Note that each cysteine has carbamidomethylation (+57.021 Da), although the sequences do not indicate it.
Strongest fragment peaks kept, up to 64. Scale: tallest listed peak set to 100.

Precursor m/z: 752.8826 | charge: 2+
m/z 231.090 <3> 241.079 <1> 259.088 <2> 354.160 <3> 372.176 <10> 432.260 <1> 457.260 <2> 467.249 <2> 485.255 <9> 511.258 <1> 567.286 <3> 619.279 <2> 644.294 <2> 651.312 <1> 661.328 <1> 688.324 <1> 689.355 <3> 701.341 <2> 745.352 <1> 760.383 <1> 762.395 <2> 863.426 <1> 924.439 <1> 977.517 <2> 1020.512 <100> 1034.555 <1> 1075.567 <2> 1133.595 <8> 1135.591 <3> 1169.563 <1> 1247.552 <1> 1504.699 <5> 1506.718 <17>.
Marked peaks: y5 689.355, y6 +A 760.383, y8 +PY 1020.512, y9 +L 1133.595, b2 +EE 259.088, b3 +L 372.176, b4 +L 485.255, b2-18 241.079, b3-18 354.160, b4-18 467.249, a4 457.260, int(PYANEL) 688.324
Sequences that fit:
1) EELLPYANELWK, high
PTMs: none; Molecular formula: C71H105N15O21; Calculated monoisotopic mass: 1503.7609 Da; Precursor error: -6.8 ppm; Intensity explained: 73%; Backbone bonds with an ion: 5 of 11; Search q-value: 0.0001; Source protein: Probable quinone oxidoreductase (PDIGIT_LOCUS1928, A0A9W4U4Y0); Protein positions: 349-360; Taxon: Periconia digitata; Measured neutral mass: 1503.751 Da; Residues whose order the peaks leave open: P5-Y6, N8-K12

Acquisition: Sample from Periconia digitata. Proteomic data were generated to support genome annotation of the fungus Periconia digitata, grown in several liquid media. Mycelium proteins were extracted sequentially with different buffers and analysed by LC-MS/MS. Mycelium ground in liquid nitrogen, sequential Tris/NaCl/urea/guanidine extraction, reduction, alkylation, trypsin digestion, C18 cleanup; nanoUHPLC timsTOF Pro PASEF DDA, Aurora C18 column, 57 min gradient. Conditions of this sample: strain: Y3 (CNCM I-4278); material: mycelium. Protease for the digest: trypsin. Acquired on timsTOF Pro.